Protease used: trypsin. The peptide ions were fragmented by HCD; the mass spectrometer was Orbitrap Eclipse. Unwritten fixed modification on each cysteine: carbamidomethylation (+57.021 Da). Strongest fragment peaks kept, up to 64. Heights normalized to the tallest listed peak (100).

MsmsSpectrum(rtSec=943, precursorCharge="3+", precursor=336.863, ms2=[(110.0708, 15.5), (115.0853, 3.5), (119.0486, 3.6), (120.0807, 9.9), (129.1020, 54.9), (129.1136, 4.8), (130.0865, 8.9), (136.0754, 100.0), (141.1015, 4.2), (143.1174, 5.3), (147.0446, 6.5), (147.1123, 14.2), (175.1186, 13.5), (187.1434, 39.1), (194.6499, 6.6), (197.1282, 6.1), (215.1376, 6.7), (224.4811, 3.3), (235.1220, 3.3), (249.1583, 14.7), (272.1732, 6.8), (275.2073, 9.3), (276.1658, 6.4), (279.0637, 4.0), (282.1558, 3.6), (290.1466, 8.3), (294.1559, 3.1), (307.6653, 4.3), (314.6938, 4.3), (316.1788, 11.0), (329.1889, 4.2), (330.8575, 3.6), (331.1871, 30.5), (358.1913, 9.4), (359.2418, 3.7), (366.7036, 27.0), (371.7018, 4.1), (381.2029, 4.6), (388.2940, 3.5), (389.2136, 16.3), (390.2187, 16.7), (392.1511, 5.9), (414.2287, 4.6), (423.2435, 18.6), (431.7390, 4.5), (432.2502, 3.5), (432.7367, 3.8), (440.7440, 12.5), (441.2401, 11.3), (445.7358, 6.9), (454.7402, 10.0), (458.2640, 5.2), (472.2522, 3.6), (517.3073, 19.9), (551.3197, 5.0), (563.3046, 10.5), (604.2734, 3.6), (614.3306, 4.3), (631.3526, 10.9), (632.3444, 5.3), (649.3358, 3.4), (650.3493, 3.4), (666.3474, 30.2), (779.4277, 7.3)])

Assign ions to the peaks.
147.1123 y1; 275.2073 y2; 388.2940 y3; 194.6499 y3^2+; 551.3197 y4; 276.1658 y4^2+; 666.3474 y5; 779.4277 y6; 390.2187 y6^2+; 440.7440 y7^2+; 458.2640 b4; 431.7390 b7^2+; 129.1020 y1-H2O; 130.0865 y1-NH3; 441.2401 b4-NH3; 604.2734 b5-NH3; 330.8575 precursor-H2O^3+; 331.1871 precursor-NH3^3+; 392.1511 internal LDM[Dioxidation]

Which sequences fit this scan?
#1 KTLDM[Dioxidation]IKK, probable